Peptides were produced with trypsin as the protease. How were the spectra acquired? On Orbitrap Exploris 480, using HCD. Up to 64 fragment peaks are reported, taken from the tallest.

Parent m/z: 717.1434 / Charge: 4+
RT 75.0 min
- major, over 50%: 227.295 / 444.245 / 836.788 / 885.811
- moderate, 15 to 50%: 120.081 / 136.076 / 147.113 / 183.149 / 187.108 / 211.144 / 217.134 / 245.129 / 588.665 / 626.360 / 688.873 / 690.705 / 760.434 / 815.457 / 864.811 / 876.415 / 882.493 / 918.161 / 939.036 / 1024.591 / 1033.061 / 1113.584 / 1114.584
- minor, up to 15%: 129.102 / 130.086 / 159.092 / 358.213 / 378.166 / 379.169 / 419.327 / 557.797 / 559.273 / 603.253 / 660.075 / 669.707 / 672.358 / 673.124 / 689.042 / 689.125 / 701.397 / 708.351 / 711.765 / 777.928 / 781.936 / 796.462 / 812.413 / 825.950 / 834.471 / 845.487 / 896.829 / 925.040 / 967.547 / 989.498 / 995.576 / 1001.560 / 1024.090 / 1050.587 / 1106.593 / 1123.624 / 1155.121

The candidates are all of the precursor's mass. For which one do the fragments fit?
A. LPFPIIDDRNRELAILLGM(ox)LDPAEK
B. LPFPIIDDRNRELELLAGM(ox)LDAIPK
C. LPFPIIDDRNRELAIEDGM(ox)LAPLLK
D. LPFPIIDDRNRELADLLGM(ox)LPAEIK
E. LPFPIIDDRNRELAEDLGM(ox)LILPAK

A, LPFPIIDDRNRELAILLGM(ox)LDPAEK.

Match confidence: 0.99
Fragment ions: {"147.113": "y1", "444.245": "y4", "559.273": "y5", "672.358": "y6", "876.415": "y8", "989.498": "y9", "690.705": "y18+++", "836.788": "y22+++", "885.811": "y23+++", "918.161": "y24+++", "688.873": "y24++++", "211.144": "b2", "358.213": "b3", "796.462": "b7", "825.950": "b14++", "882.493": "b15++", "588.665": "b15+++", "939.036": "b16++", "626.360": "b16+++", "995.576": "b17++", "1024.090": "b18++", "129.102": "y1-H2O", "130.086": "y1-NH3", "812.413": "y8-CH4SO", "183.149": "a2", "217.134": "internal PF-CO", "245.129": "internal PF", "120.081": "Imm-F", "689.125": "y24++++ isotope", "1024.591": "b18++ isotope"}